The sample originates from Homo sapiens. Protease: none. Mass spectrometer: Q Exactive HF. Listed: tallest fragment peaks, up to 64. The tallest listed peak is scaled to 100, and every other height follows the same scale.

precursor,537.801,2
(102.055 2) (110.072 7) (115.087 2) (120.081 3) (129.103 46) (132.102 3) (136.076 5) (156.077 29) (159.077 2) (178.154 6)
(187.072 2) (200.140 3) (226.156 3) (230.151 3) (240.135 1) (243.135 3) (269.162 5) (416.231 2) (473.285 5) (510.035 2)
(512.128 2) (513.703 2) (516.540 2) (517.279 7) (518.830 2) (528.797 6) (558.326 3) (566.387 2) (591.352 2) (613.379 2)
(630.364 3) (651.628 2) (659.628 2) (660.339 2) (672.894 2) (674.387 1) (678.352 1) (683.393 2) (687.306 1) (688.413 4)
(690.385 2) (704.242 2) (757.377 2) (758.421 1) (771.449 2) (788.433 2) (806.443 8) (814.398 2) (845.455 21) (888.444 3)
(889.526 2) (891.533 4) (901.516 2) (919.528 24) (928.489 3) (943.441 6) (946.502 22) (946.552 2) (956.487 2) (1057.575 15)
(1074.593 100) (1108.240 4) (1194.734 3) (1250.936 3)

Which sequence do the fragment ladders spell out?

The precursor ion (m/z 537.801, charge 2+) has a neutral mass of 1073.587 Da.

Beginning at water plus a proton (19.018), read the y ions from the C-terminus:
y1 156.077: +137.059 = H
y2 269.162: +113.085 = L/I
y3 416.231: +147.069 = F
y4 517.279: +101.048 = T
y5 630.364: +113.085 = L/I
y6 758.421: +128.057 = Q
y7 845.455: +87.034 = S
y8 946.502: +101.047 = T
Between the last y ion and the whole peptide (MH+): 128.09 = K

b series from the N-terminal end, starting value H+ (1.007):
b2 230.151: +229.144 = a gap, perhaps K + T
b? 558.326: +328.175 = residues left unassigned
b? 806.443: +248.117 = a gap, perhaps F + T
b? 919.528: +113.085 = L/I
Between the last b ion and the whole peptide (MH+ - H2O): 137.06 = H

Result: KTSQITFLH, 1073.587 Da (calculated). The ladders do not distinguish L from I.

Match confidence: 99%
Labelled peaks:
mz,ion
156.077,y1 +H
269.162,y2 +L
416.231,y3 +F
517.279,y4 +T
630.364,y5 +I
758.421,y6 +Q
845.455,y7 +S
946.502,y8 +T
230.151,b2 +KT
558.326,b5 +SQI
806.443,b7 +TF
919.528,b8 +L
928.489,y8-H2O
788.433,b7-H2O
901.516,b8-H2O
891.533,a8
528.797,prec-H2O^2+
1074.593,prec
110.072,immonium H
120.081,immonium F